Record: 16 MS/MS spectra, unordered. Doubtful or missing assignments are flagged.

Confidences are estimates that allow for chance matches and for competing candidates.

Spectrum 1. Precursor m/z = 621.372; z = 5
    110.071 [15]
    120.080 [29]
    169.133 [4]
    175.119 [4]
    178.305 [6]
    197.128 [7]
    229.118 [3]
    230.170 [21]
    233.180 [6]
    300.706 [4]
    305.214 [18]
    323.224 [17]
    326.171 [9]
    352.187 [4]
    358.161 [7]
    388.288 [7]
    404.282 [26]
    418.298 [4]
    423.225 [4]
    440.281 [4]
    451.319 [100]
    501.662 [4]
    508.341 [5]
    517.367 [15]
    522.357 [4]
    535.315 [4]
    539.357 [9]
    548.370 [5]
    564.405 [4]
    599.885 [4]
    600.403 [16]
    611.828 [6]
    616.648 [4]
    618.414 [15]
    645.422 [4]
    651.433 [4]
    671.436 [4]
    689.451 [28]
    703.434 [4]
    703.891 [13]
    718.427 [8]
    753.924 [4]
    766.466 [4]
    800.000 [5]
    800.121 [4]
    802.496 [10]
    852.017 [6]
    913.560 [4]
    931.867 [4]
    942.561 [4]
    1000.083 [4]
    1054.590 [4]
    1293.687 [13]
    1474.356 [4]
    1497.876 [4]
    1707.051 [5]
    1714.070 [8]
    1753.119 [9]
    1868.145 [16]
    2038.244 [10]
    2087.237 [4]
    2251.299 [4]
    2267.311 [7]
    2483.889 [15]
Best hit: none found

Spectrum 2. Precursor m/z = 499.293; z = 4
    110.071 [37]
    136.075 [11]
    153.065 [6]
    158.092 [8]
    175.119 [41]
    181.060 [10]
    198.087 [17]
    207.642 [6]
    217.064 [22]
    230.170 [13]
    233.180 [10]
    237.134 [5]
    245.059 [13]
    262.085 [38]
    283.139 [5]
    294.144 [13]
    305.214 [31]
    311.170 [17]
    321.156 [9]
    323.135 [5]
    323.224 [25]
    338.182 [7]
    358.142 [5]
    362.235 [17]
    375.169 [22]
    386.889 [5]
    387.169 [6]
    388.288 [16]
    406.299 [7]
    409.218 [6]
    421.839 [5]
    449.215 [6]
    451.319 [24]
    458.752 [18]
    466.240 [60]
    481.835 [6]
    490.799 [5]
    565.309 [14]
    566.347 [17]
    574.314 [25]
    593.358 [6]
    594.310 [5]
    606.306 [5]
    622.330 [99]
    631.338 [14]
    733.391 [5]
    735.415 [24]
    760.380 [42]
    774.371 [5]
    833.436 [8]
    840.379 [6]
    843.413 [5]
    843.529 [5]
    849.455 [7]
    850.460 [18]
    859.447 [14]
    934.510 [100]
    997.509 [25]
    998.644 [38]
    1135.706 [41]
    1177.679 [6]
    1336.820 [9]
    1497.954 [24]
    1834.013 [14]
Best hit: [TMTpro]-GPDGEVHK[TMTpro]DK[TMTpro]
Conf.: secure, 99%
Runners-up: nothing close
Modifications: a TMTpro tag on the N-terminus, a TMTpro tag on K8 and a TMTpro tag on K10 | Explained intensity: 26% | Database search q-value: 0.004
Matched peaks:
110.071,Imm-H
305.214,tag ion
362.235,b1
451.319,y1
566.347,y2
574.314,b3
631.338,b4
760.380,b5
859.447,b6
998.644,y3
1135.706,y4

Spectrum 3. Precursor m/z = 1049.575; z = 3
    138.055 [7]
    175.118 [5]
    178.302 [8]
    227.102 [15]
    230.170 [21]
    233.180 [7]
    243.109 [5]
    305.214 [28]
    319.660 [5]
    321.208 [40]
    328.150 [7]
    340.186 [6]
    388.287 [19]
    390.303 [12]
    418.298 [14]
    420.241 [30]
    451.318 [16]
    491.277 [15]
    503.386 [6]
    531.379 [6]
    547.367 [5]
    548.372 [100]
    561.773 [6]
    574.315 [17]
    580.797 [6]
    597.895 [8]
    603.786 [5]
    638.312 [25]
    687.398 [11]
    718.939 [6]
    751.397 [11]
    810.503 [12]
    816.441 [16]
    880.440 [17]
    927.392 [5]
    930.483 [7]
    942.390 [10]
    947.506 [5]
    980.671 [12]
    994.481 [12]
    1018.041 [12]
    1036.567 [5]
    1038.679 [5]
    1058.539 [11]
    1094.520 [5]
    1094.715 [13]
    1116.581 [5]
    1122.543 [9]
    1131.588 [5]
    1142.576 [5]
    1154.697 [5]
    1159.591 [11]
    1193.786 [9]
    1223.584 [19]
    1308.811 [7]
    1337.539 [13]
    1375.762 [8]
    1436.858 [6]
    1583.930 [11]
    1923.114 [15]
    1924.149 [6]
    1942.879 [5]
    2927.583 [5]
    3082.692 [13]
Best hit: none found

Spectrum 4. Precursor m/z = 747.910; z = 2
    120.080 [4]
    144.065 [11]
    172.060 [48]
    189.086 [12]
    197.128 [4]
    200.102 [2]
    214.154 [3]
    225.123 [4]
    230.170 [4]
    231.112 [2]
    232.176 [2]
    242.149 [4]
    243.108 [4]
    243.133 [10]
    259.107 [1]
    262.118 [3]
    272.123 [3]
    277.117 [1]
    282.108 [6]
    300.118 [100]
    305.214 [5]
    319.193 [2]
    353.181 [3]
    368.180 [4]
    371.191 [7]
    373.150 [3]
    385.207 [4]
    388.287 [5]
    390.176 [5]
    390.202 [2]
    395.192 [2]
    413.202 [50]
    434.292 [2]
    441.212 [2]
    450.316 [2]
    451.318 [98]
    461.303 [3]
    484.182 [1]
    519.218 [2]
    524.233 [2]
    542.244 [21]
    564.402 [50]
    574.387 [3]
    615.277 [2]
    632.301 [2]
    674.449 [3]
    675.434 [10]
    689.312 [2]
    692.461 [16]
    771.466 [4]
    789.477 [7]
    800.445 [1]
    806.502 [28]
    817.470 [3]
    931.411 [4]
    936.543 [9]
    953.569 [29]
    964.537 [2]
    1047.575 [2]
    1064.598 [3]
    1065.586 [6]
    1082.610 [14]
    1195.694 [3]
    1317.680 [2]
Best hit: no peptide assigned

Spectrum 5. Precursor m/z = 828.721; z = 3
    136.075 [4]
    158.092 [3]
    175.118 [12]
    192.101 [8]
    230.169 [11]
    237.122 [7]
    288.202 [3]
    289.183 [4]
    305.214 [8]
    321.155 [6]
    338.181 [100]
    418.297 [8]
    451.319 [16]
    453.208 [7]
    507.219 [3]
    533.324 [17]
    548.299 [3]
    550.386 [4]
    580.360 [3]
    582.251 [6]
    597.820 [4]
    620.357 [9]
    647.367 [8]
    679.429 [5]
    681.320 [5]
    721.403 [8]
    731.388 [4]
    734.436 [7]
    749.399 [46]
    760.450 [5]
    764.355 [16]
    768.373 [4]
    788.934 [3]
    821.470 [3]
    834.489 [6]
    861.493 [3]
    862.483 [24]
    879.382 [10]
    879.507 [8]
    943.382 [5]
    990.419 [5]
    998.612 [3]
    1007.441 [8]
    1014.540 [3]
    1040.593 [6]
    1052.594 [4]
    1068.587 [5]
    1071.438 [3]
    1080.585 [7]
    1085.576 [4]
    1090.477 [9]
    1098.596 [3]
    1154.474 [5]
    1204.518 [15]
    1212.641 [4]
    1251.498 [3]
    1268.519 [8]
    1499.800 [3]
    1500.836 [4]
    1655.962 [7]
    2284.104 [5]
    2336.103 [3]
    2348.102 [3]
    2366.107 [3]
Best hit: unknown

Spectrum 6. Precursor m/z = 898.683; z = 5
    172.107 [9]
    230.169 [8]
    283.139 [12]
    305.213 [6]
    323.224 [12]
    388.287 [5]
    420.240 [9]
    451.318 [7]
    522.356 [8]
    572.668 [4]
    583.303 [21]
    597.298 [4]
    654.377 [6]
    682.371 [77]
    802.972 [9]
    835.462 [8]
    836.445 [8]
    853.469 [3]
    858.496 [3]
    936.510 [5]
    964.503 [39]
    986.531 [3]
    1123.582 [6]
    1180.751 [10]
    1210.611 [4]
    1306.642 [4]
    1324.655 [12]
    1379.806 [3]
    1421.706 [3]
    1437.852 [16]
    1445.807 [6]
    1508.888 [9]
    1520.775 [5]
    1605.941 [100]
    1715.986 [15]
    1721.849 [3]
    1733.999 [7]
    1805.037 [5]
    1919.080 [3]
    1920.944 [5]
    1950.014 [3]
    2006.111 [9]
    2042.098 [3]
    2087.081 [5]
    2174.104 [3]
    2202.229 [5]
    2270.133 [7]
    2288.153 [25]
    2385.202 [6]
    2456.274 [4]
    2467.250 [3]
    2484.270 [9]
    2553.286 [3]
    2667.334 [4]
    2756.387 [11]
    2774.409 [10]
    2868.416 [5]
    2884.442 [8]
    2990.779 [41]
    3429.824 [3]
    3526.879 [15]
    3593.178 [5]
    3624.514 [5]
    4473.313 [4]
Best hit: not identified

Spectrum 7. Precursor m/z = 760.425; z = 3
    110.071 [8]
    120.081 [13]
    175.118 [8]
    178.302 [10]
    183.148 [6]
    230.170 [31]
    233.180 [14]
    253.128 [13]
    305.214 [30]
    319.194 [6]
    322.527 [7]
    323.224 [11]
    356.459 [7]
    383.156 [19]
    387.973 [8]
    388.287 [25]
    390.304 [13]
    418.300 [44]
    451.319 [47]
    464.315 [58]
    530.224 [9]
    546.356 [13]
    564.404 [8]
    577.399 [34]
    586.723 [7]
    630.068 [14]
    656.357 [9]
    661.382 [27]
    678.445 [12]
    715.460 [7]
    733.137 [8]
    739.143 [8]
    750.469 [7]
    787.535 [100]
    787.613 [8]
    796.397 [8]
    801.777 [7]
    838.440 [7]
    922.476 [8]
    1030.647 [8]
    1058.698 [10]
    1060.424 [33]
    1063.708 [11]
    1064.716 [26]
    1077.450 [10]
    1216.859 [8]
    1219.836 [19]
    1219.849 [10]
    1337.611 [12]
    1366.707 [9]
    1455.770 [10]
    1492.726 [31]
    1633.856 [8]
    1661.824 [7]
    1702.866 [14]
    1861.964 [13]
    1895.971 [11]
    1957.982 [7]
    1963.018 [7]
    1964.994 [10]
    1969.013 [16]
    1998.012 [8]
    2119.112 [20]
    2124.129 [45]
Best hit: none found

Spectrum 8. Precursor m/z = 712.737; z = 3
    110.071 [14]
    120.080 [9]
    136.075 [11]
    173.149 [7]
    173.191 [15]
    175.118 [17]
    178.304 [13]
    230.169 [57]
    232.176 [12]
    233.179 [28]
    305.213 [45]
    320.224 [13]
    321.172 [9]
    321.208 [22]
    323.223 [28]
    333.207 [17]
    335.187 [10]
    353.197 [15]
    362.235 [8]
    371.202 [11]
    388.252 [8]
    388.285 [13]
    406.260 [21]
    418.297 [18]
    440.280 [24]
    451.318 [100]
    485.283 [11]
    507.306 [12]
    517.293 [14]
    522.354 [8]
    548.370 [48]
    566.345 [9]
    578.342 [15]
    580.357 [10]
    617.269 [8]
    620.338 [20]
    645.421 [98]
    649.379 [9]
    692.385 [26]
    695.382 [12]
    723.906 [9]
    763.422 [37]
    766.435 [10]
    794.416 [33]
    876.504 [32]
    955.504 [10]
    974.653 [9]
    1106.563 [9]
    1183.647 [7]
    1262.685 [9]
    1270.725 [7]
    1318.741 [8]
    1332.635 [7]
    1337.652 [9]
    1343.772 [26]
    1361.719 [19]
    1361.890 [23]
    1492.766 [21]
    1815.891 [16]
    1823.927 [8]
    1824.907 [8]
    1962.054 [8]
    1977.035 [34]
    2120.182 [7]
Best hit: no confident match

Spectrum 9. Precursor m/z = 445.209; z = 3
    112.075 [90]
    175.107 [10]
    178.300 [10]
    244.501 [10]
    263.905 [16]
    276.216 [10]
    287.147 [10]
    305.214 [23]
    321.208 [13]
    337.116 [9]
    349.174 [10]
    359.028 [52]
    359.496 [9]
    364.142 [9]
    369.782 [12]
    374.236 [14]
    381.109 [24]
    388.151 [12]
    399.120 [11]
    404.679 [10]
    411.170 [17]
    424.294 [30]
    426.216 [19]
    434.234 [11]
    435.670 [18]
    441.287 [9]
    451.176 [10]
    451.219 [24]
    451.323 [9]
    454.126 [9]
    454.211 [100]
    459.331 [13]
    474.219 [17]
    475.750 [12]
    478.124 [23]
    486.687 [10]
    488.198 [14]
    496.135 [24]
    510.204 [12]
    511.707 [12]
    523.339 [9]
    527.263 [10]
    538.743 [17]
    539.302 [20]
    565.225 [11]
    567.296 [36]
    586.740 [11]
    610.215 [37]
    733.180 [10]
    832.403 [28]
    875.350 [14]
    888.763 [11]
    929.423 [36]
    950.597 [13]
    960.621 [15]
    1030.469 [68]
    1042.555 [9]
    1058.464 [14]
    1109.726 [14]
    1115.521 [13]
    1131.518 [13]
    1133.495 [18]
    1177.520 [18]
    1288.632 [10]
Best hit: no reliable match

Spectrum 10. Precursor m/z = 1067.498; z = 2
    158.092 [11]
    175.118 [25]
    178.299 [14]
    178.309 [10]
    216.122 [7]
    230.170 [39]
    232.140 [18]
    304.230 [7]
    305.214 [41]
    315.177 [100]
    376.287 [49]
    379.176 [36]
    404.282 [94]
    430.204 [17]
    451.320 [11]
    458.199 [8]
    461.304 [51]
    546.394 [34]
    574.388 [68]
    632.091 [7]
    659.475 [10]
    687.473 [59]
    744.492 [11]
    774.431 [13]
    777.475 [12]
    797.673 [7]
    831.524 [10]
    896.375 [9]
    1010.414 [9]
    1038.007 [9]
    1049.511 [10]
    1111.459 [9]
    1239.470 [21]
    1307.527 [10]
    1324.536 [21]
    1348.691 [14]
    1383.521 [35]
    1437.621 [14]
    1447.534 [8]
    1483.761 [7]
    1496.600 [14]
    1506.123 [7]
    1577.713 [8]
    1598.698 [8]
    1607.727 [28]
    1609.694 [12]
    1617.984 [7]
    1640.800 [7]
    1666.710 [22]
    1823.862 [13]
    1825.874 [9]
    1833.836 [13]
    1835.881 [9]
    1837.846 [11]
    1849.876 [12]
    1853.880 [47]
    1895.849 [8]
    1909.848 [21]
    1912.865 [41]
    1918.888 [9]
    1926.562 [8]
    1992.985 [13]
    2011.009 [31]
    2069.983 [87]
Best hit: unknown

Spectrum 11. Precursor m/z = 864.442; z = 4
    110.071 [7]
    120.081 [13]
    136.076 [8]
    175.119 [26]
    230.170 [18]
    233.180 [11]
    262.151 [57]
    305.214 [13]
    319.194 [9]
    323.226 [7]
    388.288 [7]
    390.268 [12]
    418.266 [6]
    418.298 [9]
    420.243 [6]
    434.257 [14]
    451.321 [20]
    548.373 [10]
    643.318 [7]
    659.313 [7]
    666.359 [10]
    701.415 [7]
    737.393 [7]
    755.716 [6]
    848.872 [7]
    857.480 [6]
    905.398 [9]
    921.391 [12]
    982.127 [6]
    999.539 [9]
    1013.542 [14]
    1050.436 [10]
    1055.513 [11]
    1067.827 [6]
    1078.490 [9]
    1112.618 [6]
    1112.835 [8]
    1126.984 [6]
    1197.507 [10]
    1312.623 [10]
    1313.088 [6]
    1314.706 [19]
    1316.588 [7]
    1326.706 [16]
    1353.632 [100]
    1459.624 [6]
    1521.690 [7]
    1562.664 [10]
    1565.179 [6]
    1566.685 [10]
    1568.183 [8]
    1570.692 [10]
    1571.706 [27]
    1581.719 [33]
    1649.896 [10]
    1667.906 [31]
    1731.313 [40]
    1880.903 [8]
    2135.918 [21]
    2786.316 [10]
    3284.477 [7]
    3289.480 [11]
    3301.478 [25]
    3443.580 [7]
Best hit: no peptide assigned

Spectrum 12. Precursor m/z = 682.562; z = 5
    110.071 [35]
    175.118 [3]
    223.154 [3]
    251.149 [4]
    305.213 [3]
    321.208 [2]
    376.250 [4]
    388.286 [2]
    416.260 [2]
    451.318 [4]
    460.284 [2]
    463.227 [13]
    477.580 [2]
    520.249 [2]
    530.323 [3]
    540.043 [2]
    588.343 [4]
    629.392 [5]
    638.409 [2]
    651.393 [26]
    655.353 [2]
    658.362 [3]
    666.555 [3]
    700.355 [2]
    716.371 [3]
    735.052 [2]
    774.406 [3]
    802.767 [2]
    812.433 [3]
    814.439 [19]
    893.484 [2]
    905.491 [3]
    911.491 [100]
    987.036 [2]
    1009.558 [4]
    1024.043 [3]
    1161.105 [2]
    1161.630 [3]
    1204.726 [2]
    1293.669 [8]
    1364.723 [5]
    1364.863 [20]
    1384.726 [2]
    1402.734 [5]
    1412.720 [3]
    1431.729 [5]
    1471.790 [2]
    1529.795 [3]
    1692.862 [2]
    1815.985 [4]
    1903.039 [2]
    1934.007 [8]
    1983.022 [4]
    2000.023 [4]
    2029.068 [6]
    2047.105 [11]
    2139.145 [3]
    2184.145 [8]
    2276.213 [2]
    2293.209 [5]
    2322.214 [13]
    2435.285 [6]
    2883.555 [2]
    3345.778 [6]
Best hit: none found

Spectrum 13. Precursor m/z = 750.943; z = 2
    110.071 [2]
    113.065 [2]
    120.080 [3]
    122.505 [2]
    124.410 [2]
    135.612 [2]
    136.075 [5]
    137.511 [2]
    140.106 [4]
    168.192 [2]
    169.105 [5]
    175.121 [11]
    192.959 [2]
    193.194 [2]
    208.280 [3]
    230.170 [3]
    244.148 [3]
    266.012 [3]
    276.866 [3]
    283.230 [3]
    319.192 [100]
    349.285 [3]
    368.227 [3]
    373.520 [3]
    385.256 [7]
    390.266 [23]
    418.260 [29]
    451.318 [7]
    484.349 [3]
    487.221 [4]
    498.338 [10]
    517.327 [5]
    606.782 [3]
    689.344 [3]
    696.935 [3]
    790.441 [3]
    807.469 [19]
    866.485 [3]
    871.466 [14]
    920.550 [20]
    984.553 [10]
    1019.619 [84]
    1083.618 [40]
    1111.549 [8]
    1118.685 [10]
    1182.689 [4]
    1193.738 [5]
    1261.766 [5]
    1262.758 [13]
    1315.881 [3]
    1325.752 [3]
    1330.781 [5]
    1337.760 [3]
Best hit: unknown

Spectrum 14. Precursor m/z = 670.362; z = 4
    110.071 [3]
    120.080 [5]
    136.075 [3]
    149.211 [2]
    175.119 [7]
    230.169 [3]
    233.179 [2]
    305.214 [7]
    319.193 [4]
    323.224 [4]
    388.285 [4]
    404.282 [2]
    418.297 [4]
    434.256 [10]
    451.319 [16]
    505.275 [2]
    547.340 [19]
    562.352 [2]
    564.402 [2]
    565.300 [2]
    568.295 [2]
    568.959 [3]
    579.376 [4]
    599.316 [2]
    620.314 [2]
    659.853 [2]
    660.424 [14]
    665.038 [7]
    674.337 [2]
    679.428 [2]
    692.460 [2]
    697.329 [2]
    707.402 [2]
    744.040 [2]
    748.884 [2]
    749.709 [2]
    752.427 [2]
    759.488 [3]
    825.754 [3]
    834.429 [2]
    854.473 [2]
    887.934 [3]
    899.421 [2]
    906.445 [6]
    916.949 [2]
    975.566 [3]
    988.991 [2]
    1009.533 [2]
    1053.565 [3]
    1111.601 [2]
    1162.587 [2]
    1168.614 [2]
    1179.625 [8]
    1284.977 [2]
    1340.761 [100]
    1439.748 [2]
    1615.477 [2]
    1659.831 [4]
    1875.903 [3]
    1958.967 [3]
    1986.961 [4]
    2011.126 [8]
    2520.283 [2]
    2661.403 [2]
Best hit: no reliable match

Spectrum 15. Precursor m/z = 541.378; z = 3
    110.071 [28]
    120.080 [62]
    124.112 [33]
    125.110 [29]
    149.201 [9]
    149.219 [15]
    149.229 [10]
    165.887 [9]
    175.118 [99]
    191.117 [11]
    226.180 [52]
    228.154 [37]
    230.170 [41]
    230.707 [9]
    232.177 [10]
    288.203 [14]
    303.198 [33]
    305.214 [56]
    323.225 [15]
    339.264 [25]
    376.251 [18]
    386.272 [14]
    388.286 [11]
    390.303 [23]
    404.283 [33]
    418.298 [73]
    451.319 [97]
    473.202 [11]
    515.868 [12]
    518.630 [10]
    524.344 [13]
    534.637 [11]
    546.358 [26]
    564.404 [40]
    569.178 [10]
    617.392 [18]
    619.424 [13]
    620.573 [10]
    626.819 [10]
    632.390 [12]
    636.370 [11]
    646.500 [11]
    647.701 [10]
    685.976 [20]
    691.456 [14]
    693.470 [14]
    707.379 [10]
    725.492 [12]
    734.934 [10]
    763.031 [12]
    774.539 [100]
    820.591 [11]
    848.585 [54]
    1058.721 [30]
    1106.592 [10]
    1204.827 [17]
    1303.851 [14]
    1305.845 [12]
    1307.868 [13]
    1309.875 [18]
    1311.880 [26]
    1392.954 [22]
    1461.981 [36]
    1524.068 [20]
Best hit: not identified

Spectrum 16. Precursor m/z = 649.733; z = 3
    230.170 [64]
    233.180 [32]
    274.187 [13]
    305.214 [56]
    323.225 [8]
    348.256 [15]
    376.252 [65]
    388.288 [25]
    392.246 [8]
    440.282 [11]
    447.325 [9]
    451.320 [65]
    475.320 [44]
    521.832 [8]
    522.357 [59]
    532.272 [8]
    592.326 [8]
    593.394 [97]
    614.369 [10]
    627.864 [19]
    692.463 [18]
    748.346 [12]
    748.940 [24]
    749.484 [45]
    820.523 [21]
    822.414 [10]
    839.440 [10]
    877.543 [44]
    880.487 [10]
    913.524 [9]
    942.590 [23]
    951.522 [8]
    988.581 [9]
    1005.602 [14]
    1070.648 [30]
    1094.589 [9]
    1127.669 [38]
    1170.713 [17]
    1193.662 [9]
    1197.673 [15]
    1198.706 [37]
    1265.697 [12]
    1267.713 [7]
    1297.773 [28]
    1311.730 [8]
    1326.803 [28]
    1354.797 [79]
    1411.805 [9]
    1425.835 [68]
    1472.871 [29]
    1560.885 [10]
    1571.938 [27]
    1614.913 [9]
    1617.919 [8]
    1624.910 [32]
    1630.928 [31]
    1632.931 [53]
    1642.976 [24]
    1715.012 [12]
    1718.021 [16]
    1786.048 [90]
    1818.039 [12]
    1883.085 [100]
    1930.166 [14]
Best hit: unknown

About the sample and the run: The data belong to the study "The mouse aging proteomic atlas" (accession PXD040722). Sample species: Mus musculus. The protein sample was treated with trypsin for digestion. Note that the instrument was Orbitrap Fusion Lumos.